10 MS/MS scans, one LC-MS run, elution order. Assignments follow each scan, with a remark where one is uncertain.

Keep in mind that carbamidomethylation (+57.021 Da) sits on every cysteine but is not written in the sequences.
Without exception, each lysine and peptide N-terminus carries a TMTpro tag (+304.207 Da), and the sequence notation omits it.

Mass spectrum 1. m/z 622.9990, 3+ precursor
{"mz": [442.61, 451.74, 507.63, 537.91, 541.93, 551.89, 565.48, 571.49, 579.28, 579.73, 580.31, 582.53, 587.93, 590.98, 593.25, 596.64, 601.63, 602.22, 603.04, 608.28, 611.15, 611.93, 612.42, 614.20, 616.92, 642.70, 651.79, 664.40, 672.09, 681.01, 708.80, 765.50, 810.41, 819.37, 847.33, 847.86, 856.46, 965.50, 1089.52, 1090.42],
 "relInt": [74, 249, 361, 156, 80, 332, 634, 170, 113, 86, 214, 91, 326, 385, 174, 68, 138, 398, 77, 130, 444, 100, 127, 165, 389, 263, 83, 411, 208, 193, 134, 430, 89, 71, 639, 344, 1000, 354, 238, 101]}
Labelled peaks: 565.48 y2, 664.40 y3, 765.50 y4, 681.01 y10^2, 965.50 b7, 551.89 b8^2, 602.22 b9^2, 651.79 b10^2, 708.80 b11^2, 672.09 y10-18^2, 819.37 b6-17
Potential peptides:
1. SDGQGSEHTVNK (near certain)
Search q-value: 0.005; Measured neutral mass: 1865.975 Da

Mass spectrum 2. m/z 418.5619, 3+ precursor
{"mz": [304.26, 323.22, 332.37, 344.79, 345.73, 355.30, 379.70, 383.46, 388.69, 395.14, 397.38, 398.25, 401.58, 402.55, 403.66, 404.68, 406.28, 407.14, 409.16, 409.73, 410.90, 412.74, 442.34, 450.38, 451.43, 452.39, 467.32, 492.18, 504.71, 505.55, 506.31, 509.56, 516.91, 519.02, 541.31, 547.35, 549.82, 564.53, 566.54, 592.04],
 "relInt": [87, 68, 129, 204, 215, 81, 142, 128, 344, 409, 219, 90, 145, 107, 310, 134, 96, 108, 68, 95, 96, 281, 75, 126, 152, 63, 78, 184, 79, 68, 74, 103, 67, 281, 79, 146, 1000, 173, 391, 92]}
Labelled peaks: 355.30 y3, 344.79 y6^2, 509.56 b2, 566.54 b3, 332.37 b4^2, 450.38 b6^2, 519.02 b7^2
Potential peptides:
1. FGGPVHHQA (near certain)
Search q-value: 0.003; Taxon: Mus musculus; Measured neutral mass: 1252.664 Da

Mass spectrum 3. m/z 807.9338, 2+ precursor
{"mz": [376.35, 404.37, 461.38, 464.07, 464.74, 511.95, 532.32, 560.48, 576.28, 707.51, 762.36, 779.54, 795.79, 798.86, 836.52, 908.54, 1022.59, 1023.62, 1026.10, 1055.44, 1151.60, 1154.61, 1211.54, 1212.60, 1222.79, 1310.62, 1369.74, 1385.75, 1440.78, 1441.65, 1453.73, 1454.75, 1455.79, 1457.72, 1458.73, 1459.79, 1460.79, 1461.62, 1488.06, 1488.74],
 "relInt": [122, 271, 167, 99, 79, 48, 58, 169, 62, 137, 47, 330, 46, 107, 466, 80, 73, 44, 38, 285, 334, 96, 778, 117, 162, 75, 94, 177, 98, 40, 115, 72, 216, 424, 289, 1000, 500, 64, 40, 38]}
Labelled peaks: 779.54 y6, 908.54 y7, 1055.44 y8, 1154.61 y9, 1211.54 y10, 404.37 b1, 461.38 b2, 560.48 b3, 707.51 b4, 836.52 b5, 1022.59 b6, 1151.60 b7, 1222.79 b8, 1369.74 b9, 1440.78 b10, 576.28 y5-17, 762.36 y6-17, 376.35 a1, 532.32 a3, 798.86 parent-18^2, 1023.62 b6+i, 1212.60 y10+i, 1441.65 b10+i
Potential peptides:
1. VGVFEWEAFAR (near certain)
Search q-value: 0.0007; Taxon: Mus musculus; Measured neutral mass: 1613.853 Da

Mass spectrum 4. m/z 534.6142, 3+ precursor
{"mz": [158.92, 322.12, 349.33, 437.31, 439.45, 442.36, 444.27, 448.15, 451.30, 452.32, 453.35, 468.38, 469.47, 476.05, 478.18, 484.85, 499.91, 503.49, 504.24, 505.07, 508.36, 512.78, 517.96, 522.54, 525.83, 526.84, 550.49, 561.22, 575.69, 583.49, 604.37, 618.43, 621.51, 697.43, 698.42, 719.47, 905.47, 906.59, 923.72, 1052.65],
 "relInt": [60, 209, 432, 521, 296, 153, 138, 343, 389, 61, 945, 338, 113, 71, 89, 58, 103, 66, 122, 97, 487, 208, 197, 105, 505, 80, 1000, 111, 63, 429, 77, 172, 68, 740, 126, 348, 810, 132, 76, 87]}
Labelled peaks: 322.12 y2, 437.31 y3, 550.49 y4, 697.43 y5, 349.33 y5^2, 442.36 y6^2, 499.91 y7^2, 604.37 b3, 719.47 b4, 905.47 b5, 453.35 b5^2, 1052.65 b6, 583.49 b7^2, 444.27 b5-18^2, 517.96 b6-18^2, 698.42 y5+i, 906.59 b5+i
Potential peptides:
1. IGEDWFLDFR (near certain)
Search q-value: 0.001; Taxon: Mus musculus; Measured neutral mass: 1600.821 Da

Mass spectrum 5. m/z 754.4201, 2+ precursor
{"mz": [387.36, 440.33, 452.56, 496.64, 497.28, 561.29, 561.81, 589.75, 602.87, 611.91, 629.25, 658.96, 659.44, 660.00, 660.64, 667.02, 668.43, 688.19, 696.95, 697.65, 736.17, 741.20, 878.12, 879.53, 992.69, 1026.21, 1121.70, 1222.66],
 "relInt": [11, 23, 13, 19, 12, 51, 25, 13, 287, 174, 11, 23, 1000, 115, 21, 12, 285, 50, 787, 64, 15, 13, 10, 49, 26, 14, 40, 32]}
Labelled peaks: 387.36 y4, 879.53 b6, 992.69 b7, 1121.70 b8, 1222.66 b9
Potential peptides:
1. FADAAVLETLGP (very likely)
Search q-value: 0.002; Taxon: Mus musculus; Measured neutral mass: 1506.826 Da

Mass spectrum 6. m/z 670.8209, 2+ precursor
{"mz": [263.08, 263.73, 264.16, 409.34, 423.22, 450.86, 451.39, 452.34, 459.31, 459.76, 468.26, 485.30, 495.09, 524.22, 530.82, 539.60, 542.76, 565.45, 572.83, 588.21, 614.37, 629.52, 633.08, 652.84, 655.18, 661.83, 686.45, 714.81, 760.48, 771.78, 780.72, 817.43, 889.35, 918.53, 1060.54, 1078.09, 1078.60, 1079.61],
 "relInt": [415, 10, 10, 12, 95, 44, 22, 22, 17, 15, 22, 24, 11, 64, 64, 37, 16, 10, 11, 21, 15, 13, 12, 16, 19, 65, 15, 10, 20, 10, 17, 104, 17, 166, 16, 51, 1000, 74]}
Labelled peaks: 263.08 y2, 423.22 y3, 524.22 y4, 817.43 b4, 918.53 b5, 1078.60 b6, 661.83 parent-18^2, 1079.61 b6+i
Potential peptides:
1. FSFMTCPF (near certain)
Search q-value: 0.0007; Taxon: Mus musculus; Measured neutral mass: 1339.627 Da

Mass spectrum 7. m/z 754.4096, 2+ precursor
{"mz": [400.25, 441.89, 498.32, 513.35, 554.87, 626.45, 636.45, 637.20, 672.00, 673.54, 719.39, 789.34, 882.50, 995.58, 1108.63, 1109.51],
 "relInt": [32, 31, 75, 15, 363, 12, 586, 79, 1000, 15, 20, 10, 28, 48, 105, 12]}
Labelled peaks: 400.25 y3, 513.35 y4, 719.39 b5, 882.50 b6, 995.58 b7, 1108.63 b8, 1109.51 b8+i
Potential peptides:
1. GNTAAYLLYAF (very likely)
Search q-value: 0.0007; Taxon: Mus musculus; Measured neutral mass: 1506.805 Da

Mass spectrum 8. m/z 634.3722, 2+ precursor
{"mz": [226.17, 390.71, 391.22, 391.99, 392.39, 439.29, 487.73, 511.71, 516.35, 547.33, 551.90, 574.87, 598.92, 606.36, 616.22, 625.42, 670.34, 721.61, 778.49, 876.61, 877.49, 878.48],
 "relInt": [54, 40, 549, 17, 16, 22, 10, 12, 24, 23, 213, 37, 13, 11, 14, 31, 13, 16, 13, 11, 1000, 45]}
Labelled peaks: 391.22 y4, 547.33 y6, 778.49 b5, 877.49 b6, 551.90 b9^2, 625.42 parent-18^2, 878.48 b6+i
Potential peptides:
1. GVLFGVPGAF (very likely)
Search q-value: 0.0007; Taxon: Mus musculus; Measured neutral mass: 1266.730 Da

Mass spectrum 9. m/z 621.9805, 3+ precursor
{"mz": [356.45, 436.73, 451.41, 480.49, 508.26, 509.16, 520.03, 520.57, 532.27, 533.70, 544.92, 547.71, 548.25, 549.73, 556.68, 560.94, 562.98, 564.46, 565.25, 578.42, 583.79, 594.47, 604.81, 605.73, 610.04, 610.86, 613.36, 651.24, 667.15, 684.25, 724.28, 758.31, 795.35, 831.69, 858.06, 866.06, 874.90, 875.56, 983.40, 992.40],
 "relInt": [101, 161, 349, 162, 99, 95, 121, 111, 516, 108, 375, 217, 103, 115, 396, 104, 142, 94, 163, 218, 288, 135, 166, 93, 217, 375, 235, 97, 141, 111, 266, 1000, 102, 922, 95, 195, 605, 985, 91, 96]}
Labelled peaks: 758.31 y6, 992.40 y8, 532.27 b2, 480.49 b6^2, 684.25 b9^2, 831.69 b11^2, 874.90 b12^2, 544.92 b7-18^2, 866.06 b12-18^2
Potential peptides:
1. QVPNESFFNFFSP (likely)
Measured neutral mass: 1862.920 Da

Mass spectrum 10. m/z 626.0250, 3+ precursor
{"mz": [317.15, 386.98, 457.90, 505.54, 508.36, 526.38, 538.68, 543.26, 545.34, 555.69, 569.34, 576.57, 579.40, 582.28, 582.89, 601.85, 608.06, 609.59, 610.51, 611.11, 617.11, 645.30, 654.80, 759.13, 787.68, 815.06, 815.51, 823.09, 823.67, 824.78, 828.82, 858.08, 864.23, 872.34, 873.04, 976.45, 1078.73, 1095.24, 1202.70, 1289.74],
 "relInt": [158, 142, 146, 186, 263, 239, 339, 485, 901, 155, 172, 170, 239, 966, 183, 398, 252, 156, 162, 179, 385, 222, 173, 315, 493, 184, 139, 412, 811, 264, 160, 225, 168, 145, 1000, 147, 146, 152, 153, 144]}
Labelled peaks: 787.68 y8, 976.45 b6, 545.34 b7^2, 1202.70 b8, 601.85 b8^2, 1289.74 b9, 645.30 b9^2, 759.13 b12^2, 823.67 b13^2, 873.04 b14^2, 569.34 y6-18, 864.23 b14-18^2
Potential peptides:
1. LELSDNIISGGLEVL (very likely)
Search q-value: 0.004; Taxon: Mus musculus; Measured neutral mass: 1875.053 Da

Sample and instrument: Material from Mus musculus was analysed. Experimental condition: material: retina; mixed conditions: nine mouse strains at 4, 12 and 18 months, both sexes, plus pooled carrier channel. Digestion enzyme: trypsin. For these measurements the instrument was Orbitrap Eclipse and fragmentation was done by CID. MS2 resolution: low (0.5 m/z tolerance).